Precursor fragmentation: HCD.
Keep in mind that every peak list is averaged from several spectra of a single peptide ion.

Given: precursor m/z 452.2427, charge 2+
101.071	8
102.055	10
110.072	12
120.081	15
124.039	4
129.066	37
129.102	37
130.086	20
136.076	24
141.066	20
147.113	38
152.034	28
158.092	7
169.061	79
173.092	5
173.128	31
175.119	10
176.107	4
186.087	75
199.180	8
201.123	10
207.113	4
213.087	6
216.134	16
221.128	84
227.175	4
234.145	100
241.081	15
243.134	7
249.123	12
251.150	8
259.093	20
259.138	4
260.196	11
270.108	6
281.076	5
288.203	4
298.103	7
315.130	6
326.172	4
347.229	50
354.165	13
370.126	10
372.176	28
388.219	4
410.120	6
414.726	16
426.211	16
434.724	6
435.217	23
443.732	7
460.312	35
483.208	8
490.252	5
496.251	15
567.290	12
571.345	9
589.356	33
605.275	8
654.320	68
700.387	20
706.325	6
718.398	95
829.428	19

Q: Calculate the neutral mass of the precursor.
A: 902.471 Da, where the mass equals 2 times (m/z − 1.00728).

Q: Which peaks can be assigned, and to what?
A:
101.07 → Imm-Q
102.06 → Imm-E
129.10 → y1-H2O
130.09 → y1-NH3
147.11 → y1
158.09 → a2
169.06 → b2-NH3
173.13 → LS-CO internal
186.09 → b2
199.18 → LL-CO internal
201.12 → LS internal
216.13 → y2-H2O
227.18 → LL internal
234.15 → y2
241.08 → EE-H2O internal
243.13 → EL internal
259.09 → EE internal
298.10 → b3-NH3
315.13 → b3
347.23 → y3
354.17 → EEL-H2O internal
372.18 → EEL internal
414.73 → y7-H2O++
443.73 → parent-NH3++
460.31 → y4
571.35 → y5-H2O
589.36 → y5
700.39 → y6-H2O
718.40 → y6
829.43 → y7-NH3

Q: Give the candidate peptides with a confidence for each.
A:
#1 GQEELLSK, almost certain

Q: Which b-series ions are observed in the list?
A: b2 and b3.

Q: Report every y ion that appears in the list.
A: y1, y2, y3, y4, y5 and y6.